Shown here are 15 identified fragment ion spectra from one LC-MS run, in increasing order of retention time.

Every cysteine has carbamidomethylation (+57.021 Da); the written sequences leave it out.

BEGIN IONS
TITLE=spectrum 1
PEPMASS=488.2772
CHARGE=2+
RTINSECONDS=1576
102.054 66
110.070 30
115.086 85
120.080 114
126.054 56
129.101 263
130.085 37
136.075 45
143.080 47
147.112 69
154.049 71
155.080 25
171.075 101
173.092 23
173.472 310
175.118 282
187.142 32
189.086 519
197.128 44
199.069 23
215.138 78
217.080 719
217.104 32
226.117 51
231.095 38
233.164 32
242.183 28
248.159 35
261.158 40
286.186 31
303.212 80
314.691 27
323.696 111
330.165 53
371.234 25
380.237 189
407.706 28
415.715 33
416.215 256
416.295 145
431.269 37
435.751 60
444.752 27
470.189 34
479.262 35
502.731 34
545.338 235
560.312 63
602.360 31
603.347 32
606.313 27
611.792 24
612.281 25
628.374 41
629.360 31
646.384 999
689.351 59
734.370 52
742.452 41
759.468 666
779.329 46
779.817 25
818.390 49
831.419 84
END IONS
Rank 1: SEITELKR [99%]
Bonds covered: 6 of 7
From protein: Type I cytoskeletal 13-like protein (ROHU_035634, A0A498NRP5)
Stretches of unproven order: S1-E2
Interpreted peaks: 646.384 (y5), 217.080 (b2), 759.468 (y6), 189.086 (a2), 175.118 (y1), 545.338 (y4), 380.237 (y6^2), 416.295 (y3), 323.696 (y5^2), 303.212 (y2), 215.138 (internal IT), 102.054 (immonium E), 435.751 (y7-H2O^2), 330.165 (b3), 197.128 (internal IT-H2O), 628.374 (y5-H2O), 231.095 (internal TE), 187.142 (internal IT-CO), 629.360 (y5-NH3), 286.186 (y2-NH3), 242.183 (internal LK), 314.691 (y5-H2O^2), 371.234 (y6-H2O^2), 199.069 (b2-H2O)

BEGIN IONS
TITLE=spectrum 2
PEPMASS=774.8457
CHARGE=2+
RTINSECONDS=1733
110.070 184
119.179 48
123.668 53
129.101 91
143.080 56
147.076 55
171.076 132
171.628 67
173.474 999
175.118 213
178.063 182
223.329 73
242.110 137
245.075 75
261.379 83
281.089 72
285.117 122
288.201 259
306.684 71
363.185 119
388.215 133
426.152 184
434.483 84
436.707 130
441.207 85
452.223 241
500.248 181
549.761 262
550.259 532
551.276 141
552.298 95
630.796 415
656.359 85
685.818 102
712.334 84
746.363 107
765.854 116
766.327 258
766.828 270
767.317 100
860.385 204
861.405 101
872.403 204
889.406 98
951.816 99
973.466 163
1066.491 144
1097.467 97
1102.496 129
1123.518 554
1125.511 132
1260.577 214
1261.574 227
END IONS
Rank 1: CQHGCQNLVGGYR [90%]
Bonds covered: 5 of 12
From protein: Fibrillin-1 (ROHU_027527, A0A498M6Z5)
Stretches of unproven order: C1-Q2, C5-V9, G10-Y12
Interpreted peaks: 1123.518 (y10), 630.796 (y11^2), 766.828 (precursor-NH3^2 iso1), 766.327 (precursor-NH3^2), 452.223 (y4), 1261.574 (y11 iso1), 1260.577 (y11), 175.118 (y1), 426.152 (b3), 110.070 (immonium H), 1066.491 (y9), 1097.467 (b9)

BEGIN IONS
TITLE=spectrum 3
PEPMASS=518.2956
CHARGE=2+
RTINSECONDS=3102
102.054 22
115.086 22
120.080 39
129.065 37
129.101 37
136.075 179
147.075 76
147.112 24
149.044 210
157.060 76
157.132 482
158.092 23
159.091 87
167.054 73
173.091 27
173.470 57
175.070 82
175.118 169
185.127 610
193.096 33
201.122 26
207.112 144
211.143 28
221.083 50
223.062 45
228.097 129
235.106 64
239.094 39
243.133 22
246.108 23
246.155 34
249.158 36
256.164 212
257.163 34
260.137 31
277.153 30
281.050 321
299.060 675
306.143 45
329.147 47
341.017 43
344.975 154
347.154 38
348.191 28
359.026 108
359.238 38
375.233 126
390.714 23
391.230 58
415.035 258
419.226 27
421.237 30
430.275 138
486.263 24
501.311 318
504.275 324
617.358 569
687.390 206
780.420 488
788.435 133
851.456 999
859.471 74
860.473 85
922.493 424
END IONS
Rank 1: LAAYLETVR [99%]
Bonds covered: 7 of 8
Stretches of unproven order: T7-V8
Interpreted peaks: 851.456 (y7), 185.127 (b2), 617.358 (y5), 780.420 (y6), 157.132 (a2), 922.493 (y8), 504.275 (y4), 256.164 (b3), 136.075 (immonium Y), 175.118 (y1), 207.112 (internal AY-CO), 375.233 (y3), 235.106 (internal AY), 391.230 (a4), 306.143 (internal AAY), 249.158 (internal YL-CO), 277.153 (internal YL), 348.191 (internal AYL), 419.226 (b4), 201.122 (internal TV), 486.263 (y4-H2O), 158.092 (y1-NH3), 390.714 (y6^2), 102.054 (immonium E), 243.133 (internal LE)

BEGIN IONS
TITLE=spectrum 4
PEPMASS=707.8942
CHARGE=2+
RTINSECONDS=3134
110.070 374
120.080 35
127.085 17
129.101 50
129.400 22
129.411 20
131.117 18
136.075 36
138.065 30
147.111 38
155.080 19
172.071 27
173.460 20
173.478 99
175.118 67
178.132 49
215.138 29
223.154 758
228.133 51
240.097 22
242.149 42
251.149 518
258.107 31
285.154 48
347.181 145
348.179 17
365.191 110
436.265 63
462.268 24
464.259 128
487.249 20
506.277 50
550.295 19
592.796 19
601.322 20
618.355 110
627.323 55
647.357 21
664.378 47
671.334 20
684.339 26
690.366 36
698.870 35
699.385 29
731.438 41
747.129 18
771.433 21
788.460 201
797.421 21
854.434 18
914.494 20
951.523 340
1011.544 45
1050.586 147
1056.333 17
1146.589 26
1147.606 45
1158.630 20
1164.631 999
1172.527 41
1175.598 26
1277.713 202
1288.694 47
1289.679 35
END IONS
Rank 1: HINVYGIGVSTVR [99%]
Bonds covered: 9 of 12
From protein: Collagen alpha-6(VI) chain (H4Q32_017381, A0ABQ8LZM1)
Stretches of unproven order: G8-V9, S10-V12
Interpreted peaks: 1164.631 (y11), 223.154 (a2), 251.149 (b2), 110.070 (immonium H), 951.523 (y9), 1277.713 (y12), 788.460 (y8), 1050.586 (y10), 347.181 (b3-H2O), 464.259 (b4), 365.191 (b3), 618.355 (y6), 175.118 (y1), 436.265 (a4), 627.323 (b5), 228.133 (internal IN), 1147.606 (y11-NH3), 731.438 (y7), 136.075 (immonium Y), 684.339 (b6), 462.268 (y4), 771.433 (y8-NH3), 797.421 (b7), 601.322 (y6-NH3)

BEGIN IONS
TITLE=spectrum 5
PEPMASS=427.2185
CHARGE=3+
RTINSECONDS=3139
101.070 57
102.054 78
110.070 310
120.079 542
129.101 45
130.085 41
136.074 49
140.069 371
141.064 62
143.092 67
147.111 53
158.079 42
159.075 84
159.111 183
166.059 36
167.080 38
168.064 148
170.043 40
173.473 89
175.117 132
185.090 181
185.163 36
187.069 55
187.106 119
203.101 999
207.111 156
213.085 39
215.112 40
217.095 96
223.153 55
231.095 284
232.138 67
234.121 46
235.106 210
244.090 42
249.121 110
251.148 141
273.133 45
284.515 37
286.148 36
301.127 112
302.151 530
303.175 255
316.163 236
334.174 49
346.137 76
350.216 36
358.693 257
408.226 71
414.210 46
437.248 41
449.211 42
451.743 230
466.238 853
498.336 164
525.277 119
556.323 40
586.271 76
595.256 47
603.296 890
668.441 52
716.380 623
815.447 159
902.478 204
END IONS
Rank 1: TEFSVLHYAGR [99%]
Bonds covered: 9 of 10
From protein: Myosin-11-like isoform X1 (ROHU_015601, A0A498NNZ3)
Stretches of unproven order: T1-E2
Interpreted peaks: 203.101 (a2), 603.296 (y5), 466.238 (y4), 716.380 (y6), 120.079 (immonium F), 302.151 (y5^2), 110.070 (immonium H), 231.095 (b2), 358.693 (y6^2), 303.175 (y3), 316.163 (internal FSV-H2O), 451.743 (y8^2), 235.106 (internal FS), 902.478 (y8), 159.111 (internal SV-CO), 815.447 (y7), 207.111 (internal FS-CO), 251.148 (internal LH), 175.117 (y1), 187.106 (internal SV), 525.277 (y9^2), 301.127 (internal HY), 217.095 (internal FS-H2O), 102.054 (immonium E), 586.271 (y5-NH3), 408.226 (y7^2), 232.138 (y2), 223.153 (internal LH-CO), 136.074 (immonium Y), 334.174 (internal FSV), 414.210 (internal LHY), 273.133 (internal HY-CO), 449.211 (y4-NH3), 437.248 (internal SVLH), 215.112 (y2-NH3), 213.085 (b2-H2O), 350.216 (internal VLH), 286.148 (y3-NH3)

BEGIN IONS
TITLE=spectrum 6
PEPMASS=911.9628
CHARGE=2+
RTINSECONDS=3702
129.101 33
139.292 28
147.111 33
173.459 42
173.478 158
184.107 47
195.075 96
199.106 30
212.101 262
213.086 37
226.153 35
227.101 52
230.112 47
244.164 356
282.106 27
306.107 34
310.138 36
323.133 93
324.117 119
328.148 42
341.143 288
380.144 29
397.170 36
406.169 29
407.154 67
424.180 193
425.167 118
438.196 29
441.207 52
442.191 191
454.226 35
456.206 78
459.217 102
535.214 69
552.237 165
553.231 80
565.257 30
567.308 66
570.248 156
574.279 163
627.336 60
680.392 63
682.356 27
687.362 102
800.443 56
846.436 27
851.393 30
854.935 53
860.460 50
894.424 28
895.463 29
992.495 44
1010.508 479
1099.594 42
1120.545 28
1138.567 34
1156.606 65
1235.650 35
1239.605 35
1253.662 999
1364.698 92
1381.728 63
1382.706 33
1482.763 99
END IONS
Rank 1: NPETQPGGELLLGGTDPK [99%]
Bonds covered: 12 of 17
From protein: Cathepsin D (ROHU_026445, A0A498LV43)
Stretches of unproven order: G8-L10, G13-D16
Interpreted peaks: 1253.662 (y13), 244.164 (y2), 341.143 (b3), 212.101 (b2), 424.180 (b4-H2O), 442.191 (b4), 552.237 (b5-H2O), 574.279 (y6), 570.248 (b5), 324.117 (b3-NH3), 425.167 (b4-NH3), 687.362 (y7), 1482.763 (y15), 195.075 (b2-NH3), 323.133 (b3-H2O), 1364.698 (y14-NH3), 456.206 (internal PETQ), 567.308 (internal PGGELL), 1156.606 (y12), 1381.728 (y14), 627.336 (y13^2), 800.443 (y8), 854.935 (y17^2), 227.101 (internal PE), 184.107 (a2), 230.112 (internal TQ), 328.148 (internal PET), 1099.594 (y11), 213.086 (internal DP), 310.138 (internal PET-H2O), 226.153 (y2-H2O), 1235.650 (y13-H2O), 454.226 (internal PGGEL), 129.101 (y1-H2O), 147.111 (y1), 199.106 (internal PE-CO), 682.356 (y14-H2O^2)

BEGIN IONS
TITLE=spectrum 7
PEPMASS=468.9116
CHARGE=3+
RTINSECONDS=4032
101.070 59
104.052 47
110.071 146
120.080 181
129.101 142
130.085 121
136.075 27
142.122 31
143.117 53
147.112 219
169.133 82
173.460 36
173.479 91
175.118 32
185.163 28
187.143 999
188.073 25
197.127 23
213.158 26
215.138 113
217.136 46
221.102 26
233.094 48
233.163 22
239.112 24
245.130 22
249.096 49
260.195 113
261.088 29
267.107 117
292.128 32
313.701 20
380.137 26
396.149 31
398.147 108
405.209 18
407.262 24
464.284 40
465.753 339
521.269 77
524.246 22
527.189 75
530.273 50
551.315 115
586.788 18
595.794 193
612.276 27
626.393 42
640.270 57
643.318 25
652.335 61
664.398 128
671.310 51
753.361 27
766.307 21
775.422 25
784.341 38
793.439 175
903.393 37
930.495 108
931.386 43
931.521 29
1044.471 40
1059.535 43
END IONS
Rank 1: TLMEHELSGFLK [99%]
Bonds covered: 11 of 11
From protein: Protein S100 (H4Q32_006418, A0ABQ8LQZ5)
Stretches of unproven order: none
Interpreted peaks: 187.143 (a2), 465.753 (y8^2), 147.112 (y1), 595.794 (y10^2), 120.080 (immonium F), 793.439 (y7), 110.071 (immonium H), 129.101 (y1-H2O), 664.398 (y6), 130.085 (y1-NH3), 267.107 (internal EH), 551.315 (y5), 260.195 (y2), 215.138 (b2), 398.147 (internal MEH), 930.495 (y8), 521.269 (y9-H2O^2), 527.189 (internal MEHE), 652.335 (y11^2), 530.273 (y9^2), 249.096 (internal EH-H2O), 233.094 (internal ME-CO), 104.052 (immonium M), 217.136 (internal LM-CO), 1059.535 (y9), 464.284 (y4), 292.128 (internal SGF), 396.149 (internal EHE), 261.088 (internal ME), 612.276 (b5), 380.137 (internal MEH-H2O), 775.422 (y7-H2O), 407.262 (y3), 239.112 (internal EH-CO), 197.127 (b2-H2O), 245.130 (internal LM), 586.788 (y10-H2O^2), 405.209 (internal LSGF)

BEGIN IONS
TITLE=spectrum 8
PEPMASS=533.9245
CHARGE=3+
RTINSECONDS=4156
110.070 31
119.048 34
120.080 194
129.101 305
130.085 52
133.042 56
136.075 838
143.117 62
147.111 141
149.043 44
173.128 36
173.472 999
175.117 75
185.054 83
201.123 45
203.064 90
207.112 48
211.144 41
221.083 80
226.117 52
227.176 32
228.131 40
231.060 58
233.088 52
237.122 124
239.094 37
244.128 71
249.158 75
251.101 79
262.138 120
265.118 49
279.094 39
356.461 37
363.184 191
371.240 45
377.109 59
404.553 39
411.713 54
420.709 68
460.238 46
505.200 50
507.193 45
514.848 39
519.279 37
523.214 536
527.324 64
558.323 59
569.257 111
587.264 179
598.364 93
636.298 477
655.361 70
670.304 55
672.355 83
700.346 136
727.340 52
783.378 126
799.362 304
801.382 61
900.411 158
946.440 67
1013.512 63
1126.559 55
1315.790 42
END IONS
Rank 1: DDDKLLTYLCTDK [99%]
Bonds covered: 9 of 12
From protein: Phosphorylase b kinase regulatory subunit (ROHU_015029, A0A498NR97)
Stretches of unproven order: D3-L5
Interpreted peaks: 136.075 (immonium Y), 523.214 (y4), 636.298 (y5), 129.101 (y1-H2O), 799.362 (y6), 363.184 (y3), 587.264 (b5), 900.411 (y7), 147.111 (y1), 700.346 (b6), 783.378 (b7-H2O), 237.122 (internal TY-CO), 262.138 (y2), 569.257 (b5-H2O), 203.064 (a2), 672.355 (a6), 244.128 (y2-H2O), 946.440 (b8-H2O), 377.109 (internal CTD), 231.060 (b2), 133.042 (immonium C(cam)), 130.085 (y1-NH3), 505.200 (y4-H2O), 265.118 (internal TY), 227.176 (internal LL)

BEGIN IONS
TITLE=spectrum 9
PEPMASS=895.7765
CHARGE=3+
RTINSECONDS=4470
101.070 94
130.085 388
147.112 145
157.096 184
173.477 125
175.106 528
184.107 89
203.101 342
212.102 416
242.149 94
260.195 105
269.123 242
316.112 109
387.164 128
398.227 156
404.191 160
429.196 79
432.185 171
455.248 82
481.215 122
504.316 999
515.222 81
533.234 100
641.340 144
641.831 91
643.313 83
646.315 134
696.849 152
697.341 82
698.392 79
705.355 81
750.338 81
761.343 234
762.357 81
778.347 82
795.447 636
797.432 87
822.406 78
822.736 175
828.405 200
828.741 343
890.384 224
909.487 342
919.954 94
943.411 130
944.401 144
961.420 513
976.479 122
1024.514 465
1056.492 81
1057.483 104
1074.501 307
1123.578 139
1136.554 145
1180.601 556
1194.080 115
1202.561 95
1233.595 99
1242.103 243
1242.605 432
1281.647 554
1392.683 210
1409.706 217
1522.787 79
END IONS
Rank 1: TTPNGYTLDEAIQTGVDNPGHPFIK [99%]
Bonds covered: 14 of 24
Stretches of unproven order: P3-N4, G5-A11, G20-H21, P22-F23
Interpreted peaks: 504.316 (y4), 795.447 (y7), 1180.601 (y11), 1281.647 (y12), 175.106 (a2), 1024.514 (y9), 1242.605 (y23^2 iso1), 212.102 (internal PN), 130.085 (y1-NH3), 828.741 (y23^3 iso1), 203.101 (b2), 909.487 (y8), 1242.103 (y23^2), 269.123 (internal PNG), 1409.706 (y13), 1392.683 (y13-NH3), 828.405 (y23^3), 157.096 (internal GV), 432.185 (internal PNGY), 398.227 (y7^2), 696.849 (y13-NH3^2), 147.112 (y1), 1136.554 (y21^2), 1123.578 (y10), 646.315 (internal PNGYTL), 316.112 (internal DEA), 260.195 (y2), 533.234 (internal PNGYT), 1233.595 (y23-NH3^2), 101.070 (immonium Q), 242.149 (internal IQ), 184.107 (internal PN-CO), 455.248 (y8^2), 705.355 (y13^2), 429.196 (internal LDEA), 698.392 (y6), 1522.787 (y14)

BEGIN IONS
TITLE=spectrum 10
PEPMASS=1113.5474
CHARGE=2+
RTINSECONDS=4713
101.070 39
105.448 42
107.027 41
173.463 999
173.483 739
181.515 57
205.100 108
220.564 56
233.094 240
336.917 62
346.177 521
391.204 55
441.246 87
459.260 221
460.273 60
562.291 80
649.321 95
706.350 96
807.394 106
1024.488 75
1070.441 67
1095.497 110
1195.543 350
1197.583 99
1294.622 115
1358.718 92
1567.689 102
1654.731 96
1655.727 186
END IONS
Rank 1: TMLLLSDGTVTATDTGSGPNFK [90%]
Bonds covered: 11 of 21
Stretches of unproven order: T1-M2, D7-T9, T11-D14, G18-K22
Interpreted peaks: 346.177 (b3), 1195.543 (y12), 233.094 (b2), 459.260 (b4), 1655.727 (y17 iso1), 1294.622 (y13), 205.100 (a2), 807.394 (y8), 1567.689 (y16), 1654.731 (y17), 706.350 (y7), 649.321 (y6), 441.246 (b4-H2O), 562.291 (y5), 391.204 (y3-NH3)

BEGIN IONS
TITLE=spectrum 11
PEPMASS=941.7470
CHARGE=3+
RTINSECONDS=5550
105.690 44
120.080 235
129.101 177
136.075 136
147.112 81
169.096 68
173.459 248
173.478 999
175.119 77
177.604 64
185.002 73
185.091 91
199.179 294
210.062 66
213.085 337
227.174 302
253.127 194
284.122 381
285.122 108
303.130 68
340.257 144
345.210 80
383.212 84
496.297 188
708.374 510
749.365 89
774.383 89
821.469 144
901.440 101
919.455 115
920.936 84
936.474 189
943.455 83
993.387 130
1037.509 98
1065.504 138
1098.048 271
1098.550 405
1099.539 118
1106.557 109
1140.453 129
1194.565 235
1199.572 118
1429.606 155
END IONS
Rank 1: DPAFGDDFGAFM[+15.9949]AGDVEEDLPDIHAR [90%]
Bonds covered: 10 of 25
From protein: Fibrinogen alpha chain (H4Q32_005523, A0ABQ8N0W6)
Stretches of unproven order: D1-P2, F4-A10, M12-V16, D19-L20, P21-D22, H24-A25
Interpreted peaks: 708.374 (y6), 284.122 (b3), 213.085 (b2), 1194.565 (y10), 120.080 (immonium F), 936.474 (y8), 496.297 (y4), 993.387 (b10), 1140.453 (b11), 919.455 (y8-NH3), 185.091 (a2), 383.212 (y3), 175.119 (y1)

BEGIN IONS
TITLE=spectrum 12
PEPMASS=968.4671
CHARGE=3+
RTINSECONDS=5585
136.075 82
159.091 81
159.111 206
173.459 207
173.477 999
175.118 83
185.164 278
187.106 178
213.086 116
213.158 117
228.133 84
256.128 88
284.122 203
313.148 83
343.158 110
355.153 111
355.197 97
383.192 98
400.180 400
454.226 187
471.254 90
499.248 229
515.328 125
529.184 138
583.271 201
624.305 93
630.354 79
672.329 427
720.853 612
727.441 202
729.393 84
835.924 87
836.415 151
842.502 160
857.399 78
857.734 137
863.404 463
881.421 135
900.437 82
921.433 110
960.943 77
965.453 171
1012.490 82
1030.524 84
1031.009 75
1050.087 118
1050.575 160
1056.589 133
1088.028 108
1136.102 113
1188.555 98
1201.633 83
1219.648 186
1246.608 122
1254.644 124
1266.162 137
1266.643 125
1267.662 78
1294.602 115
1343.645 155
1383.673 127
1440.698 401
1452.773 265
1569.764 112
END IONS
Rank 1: DVQGVPDAVPEGAVEPPPLDTAWAESTR [90%]
Bonds covered: 10 of 27
Stretches of unproven order: D1-Q3, P6-V9, P10-V14, P18-D20, T21-T27
Interpreted peaks: 720.853 (y13^2), 672.329 (y12^2), 1440.698 (y13), 400.180 (b4), 499.248 (b5), 284.122 (internal PDA), 583.271 (internal PEGAVE), 454.226 (internal PEGAV), 187.106 (a2), 1343.645 (y12), 881.421 (b9), 1246.608 (y11), 1569.764 (y14), 921.433 (y8), 343.158 (b3), 1088.028 (y21-H2O^2), 383.192 (internal VPDA), 471.254 (a5), 228.133 (internal GAV), 175.118 (y1), 159.091 (immonium W)

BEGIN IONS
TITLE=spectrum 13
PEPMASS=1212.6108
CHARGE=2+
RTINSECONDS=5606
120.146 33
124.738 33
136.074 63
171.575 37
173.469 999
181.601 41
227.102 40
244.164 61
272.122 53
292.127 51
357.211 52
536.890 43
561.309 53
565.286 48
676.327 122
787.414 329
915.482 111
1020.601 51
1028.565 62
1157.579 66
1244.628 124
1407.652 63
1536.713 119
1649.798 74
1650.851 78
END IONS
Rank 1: VDGLYQVIEYSEIQPETAELK [90%]
Bonds covered: 9 of 20
From protein: UDP-N-acetylhexosamine pyrophosphorylase 1 (ROHU_030728, A0A498LPN6)
Stretches of unproven order: V1-G3, L4-Q6, E9-Y10, P15-K21
Interpreted peaks: 787.414 (y7), 1244.628 (y11), 676.327 (b6), 1536.713 (y13), 915.482 (y8), 1649.798 (y14), 1157.579 (y10), 136.074 (immonium Y), 1028.565 (y9), 272.122 (b3)

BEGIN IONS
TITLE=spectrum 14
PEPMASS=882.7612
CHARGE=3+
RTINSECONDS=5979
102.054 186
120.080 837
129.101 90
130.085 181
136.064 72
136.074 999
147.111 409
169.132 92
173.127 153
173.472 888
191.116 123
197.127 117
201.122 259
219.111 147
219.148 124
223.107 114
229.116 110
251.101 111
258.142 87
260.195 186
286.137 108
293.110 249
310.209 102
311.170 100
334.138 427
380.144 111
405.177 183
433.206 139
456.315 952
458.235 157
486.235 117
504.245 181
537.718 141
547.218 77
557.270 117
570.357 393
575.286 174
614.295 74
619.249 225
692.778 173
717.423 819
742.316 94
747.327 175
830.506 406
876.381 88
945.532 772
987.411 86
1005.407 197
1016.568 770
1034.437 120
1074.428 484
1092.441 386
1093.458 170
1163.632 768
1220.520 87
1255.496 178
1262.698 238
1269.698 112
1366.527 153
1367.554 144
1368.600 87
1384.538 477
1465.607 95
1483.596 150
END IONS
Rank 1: TVGM[+15.9949]VAGDEESYEVFADLFNPVIK [99%]
Bonds covered: 19 of 23
Stretches of unproven order: T1-V2, G7-D8, P21-V22
Interpreted peaks: 136.074 (immonium Y), 456.315 (y4), 120.080 (immonium F), 717.423 (y6), 945.532 (y8), 1016.568 (y9), 1163.632 (y10), 1074.428 (b11-H2O), 1384.538 (b13), 334.138 (internal FAD), 147.111 (y1), 830.506 (y7), 570.357 (y5), 1092.441 (b11), 201.122 (b2), 293.110 (internal YE), 1262.698 (y11), 1005.407 (b10), 102.054 (immonium E), 260.195 (y2), 405.177 (b4), 130.085 (y1-NH3), 504.245 (b5), 1255.496 (b12), 747.327 (b8), 575.286 (b6), 458.235 (internal FNPV), 1366.527 (b13-H2O), 173.127 (a2), 219.111 (internal FA), 433.206 (internal VFAD), 191.116 (internal FA-CO), 557.270 (b6-H2O), 486.235 (b5-H2O), 197.127 (internal PV), 223.107 (internal SY-CO), 251.101 (internal SY), 380.144 (internal ESY), 229.116 (internal EV), 310.209 (internal PVI), 311.170 (internal NPV), 1465.607 (b14-H2O), 169.132 (internal PV-CO), 129.101 (y1-H2O), 258.142 (b3), 614.295 (b7-H2O)

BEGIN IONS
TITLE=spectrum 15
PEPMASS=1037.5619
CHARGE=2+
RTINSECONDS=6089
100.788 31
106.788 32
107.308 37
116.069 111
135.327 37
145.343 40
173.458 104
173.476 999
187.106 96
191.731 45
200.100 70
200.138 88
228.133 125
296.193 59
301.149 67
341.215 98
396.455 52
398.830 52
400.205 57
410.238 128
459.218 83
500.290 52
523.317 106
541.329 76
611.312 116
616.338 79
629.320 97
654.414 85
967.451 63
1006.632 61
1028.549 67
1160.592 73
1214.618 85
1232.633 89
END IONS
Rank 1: QVISLLSAYANAVGLGTTQAP [90%]
Bonds covered: 6 of 20
Stretches of unproven order: Q1-V2, S4-L5, S7-Q19
Interpreted peaks: 410.238 (b4-H2O), 228.133 (b2), 116.069 (y1), 523.317 (b5-H2O), 341.215 (b3), 187.106 (y2), 200.138 (a2), 654.414 (b6), 541.329 (b5), 1028.549 (precursor-H2O^2), 301.149 (internal TQA)

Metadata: Sample origin: Labeo rohita. The sample: material: intestine tissue; treatment: vehicle (PBS injection); time: 48 hours post infection. The protease used was trypsin. Instrument: Orbitrap Fusion; fragmentation: HCD.